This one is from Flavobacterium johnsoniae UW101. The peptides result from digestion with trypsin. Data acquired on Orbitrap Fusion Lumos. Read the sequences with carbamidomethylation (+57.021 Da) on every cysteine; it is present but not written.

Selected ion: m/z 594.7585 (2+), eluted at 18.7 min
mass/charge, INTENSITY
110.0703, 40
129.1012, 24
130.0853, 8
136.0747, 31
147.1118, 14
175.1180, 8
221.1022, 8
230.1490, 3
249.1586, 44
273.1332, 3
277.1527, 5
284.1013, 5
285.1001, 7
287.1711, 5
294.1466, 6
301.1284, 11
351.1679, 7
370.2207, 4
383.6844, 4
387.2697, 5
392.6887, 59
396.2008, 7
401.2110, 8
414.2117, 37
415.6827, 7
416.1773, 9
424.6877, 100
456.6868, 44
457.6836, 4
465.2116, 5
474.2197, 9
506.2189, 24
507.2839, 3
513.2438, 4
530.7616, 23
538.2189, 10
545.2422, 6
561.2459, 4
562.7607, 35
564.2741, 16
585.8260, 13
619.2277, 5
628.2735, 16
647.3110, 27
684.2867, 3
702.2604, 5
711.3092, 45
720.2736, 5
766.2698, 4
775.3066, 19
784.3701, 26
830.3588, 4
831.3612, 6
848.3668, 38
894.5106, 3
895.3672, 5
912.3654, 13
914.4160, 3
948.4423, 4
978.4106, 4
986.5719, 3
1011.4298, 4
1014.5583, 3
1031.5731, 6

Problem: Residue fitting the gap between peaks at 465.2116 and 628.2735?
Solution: Measured gap 163.0619 versus residue mass 163.0633: a match to tyrosine (Y).

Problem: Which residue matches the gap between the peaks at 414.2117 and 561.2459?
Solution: The peaks are 147.0342 apart, matching methionine (M) with oxidation with residue mass 147.0354.

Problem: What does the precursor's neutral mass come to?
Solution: Take the m/z, subtract 1.00728, multiply what remains by 2, and you get 1187.502 Da.

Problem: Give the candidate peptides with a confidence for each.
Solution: LYHM[+15.9949]YNGM[+15.9949]K - secure, 99%

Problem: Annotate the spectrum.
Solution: 110.0703 = imm. H, 129.1012 = y1-H2O, 130.0853 = y1-NH3, 136.0747 = imm. Y, 147.1118 = y1, 230.1490 = y2-CH4SO, 249.1586 = a2, 277.1527 = b2, 287.1711 = y3-CH4SO, 294.1466 = y2, 351.1679 = y3, 396.2008 = b3-H2O, 401.2110 = y4-CH4SO, 414.2117 = b3, 424.6877 = y7-CH4SO^2, 456.6868 = y7^2, 465.2116 = y4, 506.2189 = y8-CH4SO^2, 538.2189 = y8^2, 561.2459 = b4, 562.7607 = prec-CH4SO^2, 564.2741 = y5-CH4SO, 628.2735 = y5, 711.3092 = y6-CH4SO, 775.3066 = y6, 848.3668 = y7-CH4SO, 895.3672 = b7, 912.3654 = y7, 978.4106 = b8-CH4SO, 1011.4298 = y8-CH4SO

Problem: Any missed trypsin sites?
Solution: Missed sites: 0.